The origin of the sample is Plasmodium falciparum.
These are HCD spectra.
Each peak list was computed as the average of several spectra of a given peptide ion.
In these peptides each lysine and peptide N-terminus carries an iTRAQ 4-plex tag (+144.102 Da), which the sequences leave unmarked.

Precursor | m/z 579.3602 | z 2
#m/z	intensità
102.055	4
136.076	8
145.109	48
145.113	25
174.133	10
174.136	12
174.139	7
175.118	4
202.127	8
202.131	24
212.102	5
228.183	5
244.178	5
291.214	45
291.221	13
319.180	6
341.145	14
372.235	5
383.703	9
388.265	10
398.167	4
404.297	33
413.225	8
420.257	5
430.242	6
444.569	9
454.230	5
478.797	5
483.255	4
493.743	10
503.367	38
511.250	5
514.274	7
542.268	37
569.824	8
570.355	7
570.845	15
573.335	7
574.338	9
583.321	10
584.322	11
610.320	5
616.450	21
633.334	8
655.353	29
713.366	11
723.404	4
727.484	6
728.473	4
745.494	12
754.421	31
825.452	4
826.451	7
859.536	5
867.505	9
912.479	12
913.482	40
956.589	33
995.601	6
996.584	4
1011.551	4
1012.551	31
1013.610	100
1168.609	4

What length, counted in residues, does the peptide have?
Residues: 8.

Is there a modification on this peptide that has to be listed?
None to report.

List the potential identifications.
GPNEIVLK
Confidence: 99%

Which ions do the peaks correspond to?
Imm-E at 102.055 | whole tag at 145.109 | a1 at 174.136 | b1 at 202.131 | internal PN at 212.102 | y1 at 291.214 | internal PNE at 341.145 | y2 at 404.297 | b3 at 413.225 | internal PNEI at 454.230 | y7++ at 478.797 | y3 at 503.367 | a4 at 514.274 | b4 at 542.268 | precursor-H2O++ at 570.355 | precursor-NH3++ at 570.845 | y4 at 616.450 | b5 at 655.353 | y5-H2O at 727.484 | y5-NH3 at 728.473 | y5 at 745.494 | b6 at 754.421 | y6 at 859.536 | b7 at 867.505 | y7 at 956.589

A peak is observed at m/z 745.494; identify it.
m/z 745.494 is due to y5, that is, the last 5 residues (EIVLK), charge 1+.

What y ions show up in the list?
y1, y2, y3, y4, y5, y6 and y7.

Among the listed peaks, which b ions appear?
b1, b3, b4, b5, b6 and b7.